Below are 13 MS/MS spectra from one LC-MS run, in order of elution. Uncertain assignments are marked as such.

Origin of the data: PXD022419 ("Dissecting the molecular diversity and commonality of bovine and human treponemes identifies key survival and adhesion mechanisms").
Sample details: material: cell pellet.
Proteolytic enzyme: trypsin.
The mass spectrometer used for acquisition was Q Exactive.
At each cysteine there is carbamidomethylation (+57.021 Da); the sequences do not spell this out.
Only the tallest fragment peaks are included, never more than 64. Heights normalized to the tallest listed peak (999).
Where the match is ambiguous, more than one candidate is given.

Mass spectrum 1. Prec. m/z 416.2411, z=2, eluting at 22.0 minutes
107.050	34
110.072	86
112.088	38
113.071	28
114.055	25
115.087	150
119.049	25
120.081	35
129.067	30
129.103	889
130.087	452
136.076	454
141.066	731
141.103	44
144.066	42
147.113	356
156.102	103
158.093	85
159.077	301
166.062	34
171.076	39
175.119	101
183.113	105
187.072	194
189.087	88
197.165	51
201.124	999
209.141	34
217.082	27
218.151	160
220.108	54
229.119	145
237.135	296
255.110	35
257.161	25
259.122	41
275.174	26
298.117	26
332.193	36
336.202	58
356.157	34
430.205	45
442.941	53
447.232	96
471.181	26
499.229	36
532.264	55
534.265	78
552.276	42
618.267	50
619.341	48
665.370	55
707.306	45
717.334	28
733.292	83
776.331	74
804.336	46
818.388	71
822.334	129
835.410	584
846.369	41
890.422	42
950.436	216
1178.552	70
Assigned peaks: nothing assigned
Possible sequences: no confident match
Neutral mass: 830.468 Da

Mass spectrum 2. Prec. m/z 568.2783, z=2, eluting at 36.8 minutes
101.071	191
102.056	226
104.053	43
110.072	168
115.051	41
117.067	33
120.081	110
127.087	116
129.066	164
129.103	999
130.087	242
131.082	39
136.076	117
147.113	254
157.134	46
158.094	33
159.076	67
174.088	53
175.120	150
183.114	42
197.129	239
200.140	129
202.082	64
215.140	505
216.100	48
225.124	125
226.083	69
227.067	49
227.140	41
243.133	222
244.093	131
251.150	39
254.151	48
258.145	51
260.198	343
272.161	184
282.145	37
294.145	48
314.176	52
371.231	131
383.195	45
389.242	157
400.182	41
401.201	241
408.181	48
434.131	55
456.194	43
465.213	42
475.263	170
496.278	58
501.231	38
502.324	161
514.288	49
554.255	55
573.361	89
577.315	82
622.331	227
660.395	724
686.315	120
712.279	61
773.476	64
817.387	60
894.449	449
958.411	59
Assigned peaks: nothing assigned
Possible sequences: unknown
Neutral mass: 1134.542 Da
Part of the spectrum fits: AKNEENNQISALELK, 3+, precursor 567.63. Ions: 147.11 [y1]; 200.14 [b2]; 260.20 [y2]; 389.24 [y3]; 502.32 [y4]; 573.36 [y5]; 660.40 [y6]; 686.32 [b6]; 773.48 [y7]

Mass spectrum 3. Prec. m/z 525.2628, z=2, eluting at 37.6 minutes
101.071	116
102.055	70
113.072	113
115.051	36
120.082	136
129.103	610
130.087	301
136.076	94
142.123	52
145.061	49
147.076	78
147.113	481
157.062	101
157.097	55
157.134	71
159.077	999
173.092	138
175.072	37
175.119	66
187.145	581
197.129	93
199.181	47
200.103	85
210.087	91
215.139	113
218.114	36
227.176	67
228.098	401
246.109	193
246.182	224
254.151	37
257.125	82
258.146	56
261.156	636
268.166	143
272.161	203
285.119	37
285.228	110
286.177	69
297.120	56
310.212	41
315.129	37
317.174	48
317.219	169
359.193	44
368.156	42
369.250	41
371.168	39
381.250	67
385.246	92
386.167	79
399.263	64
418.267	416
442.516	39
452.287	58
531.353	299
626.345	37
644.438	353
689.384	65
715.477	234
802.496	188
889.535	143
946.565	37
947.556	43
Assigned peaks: nothing assigned
Possible sequences: none found
Neutral mass: 1048.511 Da
Part of the spectrum fits: TGSSALLTAVK, 2+, precursor 524.31. Ions: 147.11 [y1]; 159.08 [b2]; 246.11 [b3]; 246.18 [y2]; 317.22 [y3]; 418.27 [y4]; 531.35 [y5]; 644.44 [y6]; 889.54 [y9]

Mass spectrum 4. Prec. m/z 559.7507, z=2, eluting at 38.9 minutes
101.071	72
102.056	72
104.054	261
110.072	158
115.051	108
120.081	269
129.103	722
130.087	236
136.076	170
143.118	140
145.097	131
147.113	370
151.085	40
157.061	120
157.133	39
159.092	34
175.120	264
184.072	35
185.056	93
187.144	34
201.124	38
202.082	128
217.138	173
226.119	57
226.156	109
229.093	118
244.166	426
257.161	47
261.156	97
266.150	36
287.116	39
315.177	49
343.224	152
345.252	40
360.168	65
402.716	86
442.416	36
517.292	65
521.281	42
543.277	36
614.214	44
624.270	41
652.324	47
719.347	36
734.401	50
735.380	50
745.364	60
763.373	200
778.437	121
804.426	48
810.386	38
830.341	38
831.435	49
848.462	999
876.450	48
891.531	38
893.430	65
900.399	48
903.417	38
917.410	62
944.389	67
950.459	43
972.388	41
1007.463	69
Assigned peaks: nothing assigned
Possible sequences: unknown
Neutral mass: 1117.487 Da

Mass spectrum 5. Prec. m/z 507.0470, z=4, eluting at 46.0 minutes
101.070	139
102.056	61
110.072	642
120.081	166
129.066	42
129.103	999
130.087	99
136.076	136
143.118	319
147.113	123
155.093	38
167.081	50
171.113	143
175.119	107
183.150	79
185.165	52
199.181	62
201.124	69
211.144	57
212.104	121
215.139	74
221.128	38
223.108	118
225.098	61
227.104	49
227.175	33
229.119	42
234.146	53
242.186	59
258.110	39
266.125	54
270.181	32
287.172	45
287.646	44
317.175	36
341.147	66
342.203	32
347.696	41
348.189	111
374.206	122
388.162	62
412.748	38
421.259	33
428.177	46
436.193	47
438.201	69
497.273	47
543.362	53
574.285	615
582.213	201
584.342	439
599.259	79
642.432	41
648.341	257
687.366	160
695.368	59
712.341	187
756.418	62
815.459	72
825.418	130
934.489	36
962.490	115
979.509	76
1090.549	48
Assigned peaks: nothing assigned
Possible sequences: no reliable match
Neutral mass: 2024.159 Da

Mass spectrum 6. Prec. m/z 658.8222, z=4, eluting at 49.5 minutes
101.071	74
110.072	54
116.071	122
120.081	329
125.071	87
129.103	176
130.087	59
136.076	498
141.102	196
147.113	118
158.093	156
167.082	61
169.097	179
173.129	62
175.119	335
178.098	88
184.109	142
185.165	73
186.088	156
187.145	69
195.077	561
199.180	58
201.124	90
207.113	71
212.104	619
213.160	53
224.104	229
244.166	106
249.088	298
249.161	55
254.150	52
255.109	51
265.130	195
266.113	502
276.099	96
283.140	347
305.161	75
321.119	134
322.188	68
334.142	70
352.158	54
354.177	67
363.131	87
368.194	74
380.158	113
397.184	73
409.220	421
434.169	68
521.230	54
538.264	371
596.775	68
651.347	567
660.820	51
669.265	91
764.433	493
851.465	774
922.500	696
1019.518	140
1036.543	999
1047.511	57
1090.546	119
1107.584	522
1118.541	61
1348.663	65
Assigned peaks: nothing assigned
Possible sequences: unknown
Neutral mass: 2631.260 Da

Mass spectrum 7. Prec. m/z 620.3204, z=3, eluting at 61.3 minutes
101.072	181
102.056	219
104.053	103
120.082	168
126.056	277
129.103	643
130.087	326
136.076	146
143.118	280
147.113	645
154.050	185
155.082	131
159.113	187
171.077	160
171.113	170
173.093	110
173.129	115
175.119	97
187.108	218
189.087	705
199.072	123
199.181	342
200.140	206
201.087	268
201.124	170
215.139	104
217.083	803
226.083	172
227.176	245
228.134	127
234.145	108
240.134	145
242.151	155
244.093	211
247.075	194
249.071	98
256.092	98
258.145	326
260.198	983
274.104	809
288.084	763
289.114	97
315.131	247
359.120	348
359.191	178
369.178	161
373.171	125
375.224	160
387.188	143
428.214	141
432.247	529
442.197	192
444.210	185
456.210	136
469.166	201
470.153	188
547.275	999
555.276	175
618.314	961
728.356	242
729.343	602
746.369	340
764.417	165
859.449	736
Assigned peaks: nothing assigned
Possible sequences: none found
Neutral mass: 1857.939 Da

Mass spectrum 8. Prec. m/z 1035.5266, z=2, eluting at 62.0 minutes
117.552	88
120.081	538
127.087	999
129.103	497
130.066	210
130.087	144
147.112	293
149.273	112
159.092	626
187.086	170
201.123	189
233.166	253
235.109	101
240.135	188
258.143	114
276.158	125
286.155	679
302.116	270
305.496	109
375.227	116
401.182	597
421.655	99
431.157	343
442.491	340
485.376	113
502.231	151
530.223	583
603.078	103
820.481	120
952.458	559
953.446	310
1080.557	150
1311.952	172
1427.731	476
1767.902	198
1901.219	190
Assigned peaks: nothing assigned
Possible sequences: unassigned
Neutral mass: 2069.039 Da

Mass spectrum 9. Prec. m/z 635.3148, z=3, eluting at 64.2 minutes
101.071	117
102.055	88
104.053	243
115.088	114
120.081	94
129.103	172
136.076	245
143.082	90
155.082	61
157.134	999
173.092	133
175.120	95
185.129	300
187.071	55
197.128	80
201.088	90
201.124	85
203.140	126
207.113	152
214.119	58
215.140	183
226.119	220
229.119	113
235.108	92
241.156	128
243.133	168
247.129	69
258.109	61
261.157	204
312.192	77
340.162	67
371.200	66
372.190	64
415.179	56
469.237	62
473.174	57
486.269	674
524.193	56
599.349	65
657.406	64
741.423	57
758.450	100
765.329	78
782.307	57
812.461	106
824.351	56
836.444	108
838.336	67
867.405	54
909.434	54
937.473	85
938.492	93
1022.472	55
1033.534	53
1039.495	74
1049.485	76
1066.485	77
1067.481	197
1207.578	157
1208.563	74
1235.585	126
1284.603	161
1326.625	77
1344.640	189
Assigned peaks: nothing assigned
Possible sequences: unknown
Neutral mass: 1902.923 Da

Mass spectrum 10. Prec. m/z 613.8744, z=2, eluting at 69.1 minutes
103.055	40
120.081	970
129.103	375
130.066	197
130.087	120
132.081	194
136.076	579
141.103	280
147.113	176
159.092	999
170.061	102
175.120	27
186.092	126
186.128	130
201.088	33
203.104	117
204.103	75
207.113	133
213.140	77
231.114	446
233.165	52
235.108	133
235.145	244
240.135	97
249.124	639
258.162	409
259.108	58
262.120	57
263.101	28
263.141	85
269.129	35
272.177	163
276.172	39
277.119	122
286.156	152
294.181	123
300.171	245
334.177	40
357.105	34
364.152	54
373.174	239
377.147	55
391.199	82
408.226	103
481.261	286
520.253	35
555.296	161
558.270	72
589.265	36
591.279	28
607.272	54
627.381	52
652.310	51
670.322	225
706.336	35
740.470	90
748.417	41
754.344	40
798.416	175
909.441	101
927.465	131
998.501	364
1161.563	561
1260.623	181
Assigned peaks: nothing assigned
Possible sequences: not identified
Neutral mass: 1225.734 Da
Part of the spectrum fits: EFLWVYAEKDFNFK, 3+, precursor 612.64. Ions: 147.11 [y1]; 277.12 [b2]; 294.18 [y2]; 408.23 [y3]; 555.30 [y4]; 670.32 [y5]; 798.42 [y6]; 998.50 [y8]; 1161.56 [y9]; 1260.62 [y10]

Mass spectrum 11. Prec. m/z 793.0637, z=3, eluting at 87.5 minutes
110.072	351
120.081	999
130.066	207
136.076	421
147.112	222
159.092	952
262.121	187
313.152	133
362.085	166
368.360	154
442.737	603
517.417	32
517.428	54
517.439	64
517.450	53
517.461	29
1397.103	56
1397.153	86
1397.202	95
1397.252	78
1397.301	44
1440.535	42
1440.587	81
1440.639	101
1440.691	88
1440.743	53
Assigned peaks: nothing assigned
Possible sequences: no confident match
Neutral mass: 2376.169 Da

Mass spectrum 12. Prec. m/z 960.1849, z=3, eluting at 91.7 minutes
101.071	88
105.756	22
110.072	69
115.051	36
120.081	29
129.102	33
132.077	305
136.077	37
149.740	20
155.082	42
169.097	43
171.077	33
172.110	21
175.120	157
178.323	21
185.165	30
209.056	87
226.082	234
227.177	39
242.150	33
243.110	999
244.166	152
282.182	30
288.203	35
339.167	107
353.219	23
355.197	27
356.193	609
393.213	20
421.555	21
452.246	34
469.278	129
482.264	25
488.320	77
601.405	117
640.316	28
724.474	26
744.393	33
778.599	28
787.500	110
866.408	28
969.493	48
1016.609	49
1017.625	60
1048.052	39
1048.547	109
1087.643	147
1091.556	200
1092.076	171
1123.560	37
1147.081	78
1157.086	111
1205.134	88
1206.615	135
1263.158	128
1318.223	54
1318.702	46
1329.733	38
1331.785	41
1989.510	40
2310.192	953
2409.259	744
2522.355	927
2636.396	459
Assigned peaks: nothing assigned
Possible sequences: not identified
Neutral mass: 2877.533 Da

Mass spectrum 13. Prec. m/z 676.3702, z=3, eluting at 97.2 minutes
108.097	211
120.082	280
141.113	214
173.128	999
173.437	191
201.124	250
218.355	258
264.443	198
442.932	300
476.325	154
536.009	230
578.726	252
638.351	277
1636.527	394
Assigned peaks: nothing assigned
Possible sequences: unidentified
Neutral mass: 2026.089 Da